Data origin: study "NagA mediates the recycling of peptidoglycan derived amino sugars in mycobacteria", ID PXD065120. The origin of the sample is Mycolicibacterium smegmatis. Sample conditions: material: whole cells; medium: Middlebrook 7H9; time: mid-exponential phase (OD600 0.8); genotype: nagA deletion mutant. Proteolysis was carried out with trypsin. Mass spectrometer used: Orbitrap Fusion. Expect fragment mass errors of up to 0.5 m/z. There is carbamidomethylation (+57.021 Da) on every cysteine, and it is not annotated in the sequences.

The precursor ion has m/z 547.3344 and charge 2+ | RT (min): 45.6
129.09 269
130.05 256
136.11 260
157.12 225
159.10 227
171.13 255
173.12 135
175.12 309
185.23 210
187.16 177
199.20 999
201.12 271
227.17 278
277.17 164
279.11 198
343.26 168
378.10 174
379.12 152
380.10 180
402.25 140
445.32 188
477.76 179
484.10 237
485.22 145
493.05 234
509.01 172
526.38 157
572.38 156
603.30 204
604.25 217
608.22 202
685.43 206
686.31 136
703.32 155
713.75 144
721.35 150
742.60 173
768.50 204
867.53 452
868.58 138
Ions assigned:
y_1-H2O: 129.09
a_2: 199.20
b_2: 227.17
y_4: 526.38
y_6: 768.50
y_7: 867.53
y_7 isotope: 868.58
Suggested sequence: LIVELHELK
Match confidence: fairly high
Other candidates: n/a
Modified residues: none
Calculated mass: 1092.6543 Da
Precursor error: -0.0 ppm
Matched intensity: 28%
Bonds covered: 3 of 8
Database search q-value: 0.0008
Source protein: Zinc-ribbon domain-containing protein (MSMEI_2944, I7FL11)
Observed mass: 1092.654 Da
Residues the ladder does not order: E4-L5, H6-K9